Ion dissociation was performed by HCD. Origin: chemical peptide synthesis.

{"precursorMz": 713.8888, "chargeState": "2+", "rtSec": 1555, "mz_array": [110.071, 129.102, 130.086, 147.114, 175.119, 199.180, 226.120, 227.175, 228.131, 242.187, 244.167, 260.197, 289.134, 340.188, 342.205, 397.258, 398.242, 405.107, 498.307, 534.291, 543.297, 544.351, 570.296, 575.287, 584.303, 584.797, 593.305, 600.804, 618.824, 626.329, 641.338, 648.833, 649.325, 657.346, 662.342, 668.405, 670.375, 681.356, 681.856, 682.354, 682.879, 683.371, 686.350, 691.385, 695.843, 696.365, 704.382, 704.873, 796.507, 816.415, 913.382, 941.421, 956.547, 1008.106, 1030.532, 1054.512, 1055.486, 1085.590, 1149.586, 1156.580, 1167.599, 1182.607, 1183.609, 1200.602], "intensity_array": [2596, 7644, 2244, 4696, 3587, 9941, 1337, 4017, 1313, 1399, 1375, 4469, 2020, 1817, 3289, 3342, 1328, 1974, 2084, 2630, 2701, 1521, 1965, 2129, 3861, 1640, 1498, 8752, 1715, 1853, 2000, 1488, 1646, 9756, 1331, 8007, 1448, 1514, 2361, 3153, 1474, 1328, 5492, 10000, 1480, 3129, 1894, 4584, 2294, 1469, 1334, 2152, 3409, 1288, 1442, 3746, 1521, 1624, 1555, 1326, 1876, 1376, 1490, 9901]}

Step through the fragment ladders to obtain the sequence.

The precursor is at m/z 713.8888, its charge is 2+, and its neutral mass is 1425.763 Da.

The y ladder begins at 19.018 (water plus a proton) and is read from the C-terminus:
y1 147.114: +128.096 = K
y2 260.197: +113.083 = L/I
y3 397.258: +137.061 = H
y4 498.307: +101.049 = T
y6 668.405: +170.098 = a gap, perhaps A + V, or G + L/I
y7 796.507: +128.102 = K
y8 956.547: +160.040 = C(+57.02)
y9 1085.590: +129.043 = E
y10 1200.602: +115.012 = D
The gap from the last y ion to the whole peptide (MH+) is 226.17, which corresponds to tentatively L/I + L/I

Take a proton (1.007) as the start and read the b series from the N-terminus:
b2 227.175: +226.168 = tentatively L/I + L/I
b3 342.205: +115.030 = D
b ion 1030.532: +688.327 = a stretch that the mass alone does not identify
b ion 1167.599: +137.067 = H
The gap from the last b ion to the whole peptide (MH+, less water) is 241.16, which corresponds to a gap, perhaps K + L/I, or L/I + Q

Together the steps give [226.168]DEC[Carbamidomethyl]K[170.098]THLK, with each open stretch written as its mass. L stands for leucine or isoleucine, which have the same mass.

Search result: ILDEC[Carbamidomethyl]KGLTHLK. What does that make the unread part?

- IL: calculated 226.168, observed 226.168
- GL: calculated 170.106, observed 170.098
Peptide mass: 1425.765 Da (calculated).

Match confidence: 99%
Interpreted peaks: 147.114 -> y1 +K, 260.197 -> y2 +L, 397.258 -> y3 +H, 498.307 -> y4 +T, 668.405 -> y6 +GL, 796.507 -> y7 +K, 956.547 -> y8 +C[Carbamidomethyl], 1085.590 -> y9 +E, 543.297 -> y9++, 1200.602 -> y10 +D, 600.804 -> y10++, 657.346 -> y11++ +L, 227.175 -> b2 +IL, 342.205 -> b3 +D, 1030.532 -> b9, 1167.599 -> b10 +H, 584.303 -> b10++, 129.102 -> y1-H2O, 130.086 -> y1-NH3, 242.187 -> y2-H2O, 534.291 -> y9-H2O++, 1182.607 -> y10-H2O, 648.833 -> y11-NH3++, 1149.586 -> b10-H2O, 575.287 -> b10-H2O++, 199.180 -> a2, 704.873 -> precursor-H2O++, 289.134 -> internal C[Carbamidomethyl]K, 405.107 -> internal DEC[Carbamidomethyl], 110.071 -> Imm-H, 1183.609 -> y10-H2O iso1